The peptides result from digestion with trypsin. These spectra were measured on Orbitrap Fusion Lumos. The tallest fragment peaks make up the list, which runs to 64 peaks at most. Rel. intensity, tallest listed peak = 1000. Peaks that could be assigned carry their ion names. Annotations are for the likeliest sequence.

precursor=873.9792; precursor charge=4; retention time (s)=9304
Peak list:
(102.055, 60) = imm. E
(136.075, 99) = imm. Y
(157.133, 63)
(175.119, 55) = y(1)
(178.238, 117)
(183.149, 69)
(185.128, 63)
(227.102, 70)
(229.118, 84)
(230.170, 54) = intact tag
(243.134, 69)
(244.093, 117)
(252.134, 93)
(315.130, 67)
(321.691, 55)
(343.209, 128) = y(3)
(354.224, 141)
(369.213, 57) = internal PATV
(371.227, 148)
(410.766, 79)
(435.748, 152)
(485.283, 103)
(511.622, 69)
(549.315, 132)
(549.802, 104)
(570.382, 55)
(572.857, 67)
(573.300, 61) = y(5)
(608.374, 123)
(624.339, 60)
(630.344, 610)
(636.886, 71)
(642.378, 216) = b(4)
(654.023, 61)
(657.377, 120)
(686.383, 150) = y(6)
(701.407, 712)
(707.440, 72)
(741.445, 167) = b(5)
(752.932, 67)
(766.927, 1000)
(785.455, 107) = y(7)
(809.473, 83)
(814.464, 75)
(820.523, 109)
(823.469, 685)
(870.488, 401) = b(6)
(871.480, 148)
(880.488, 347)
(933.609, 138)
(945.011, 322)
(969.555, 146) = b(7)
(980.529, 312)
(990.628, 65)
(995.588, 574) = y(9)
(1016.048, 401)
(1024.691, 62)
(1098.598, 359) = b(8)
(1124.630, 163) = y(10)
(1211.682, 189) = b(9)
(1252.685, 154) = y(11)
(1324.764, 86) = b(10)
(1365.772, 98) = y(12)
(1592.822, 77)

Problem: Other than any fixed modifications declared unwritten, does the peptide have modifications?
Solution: Affirmative: a TMT 6/10/11-plex tag on the N-terminus.

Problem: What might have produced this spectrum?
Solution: [+229.1629]-VGQQVEVELLGTNYPATVIQEPLVLTEPAR - very likely, 90%

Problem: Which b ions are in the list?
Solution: b4, b5, b6, b7, b8, b9 and b10.

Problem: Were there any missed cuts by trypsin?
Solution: No missed cleavages.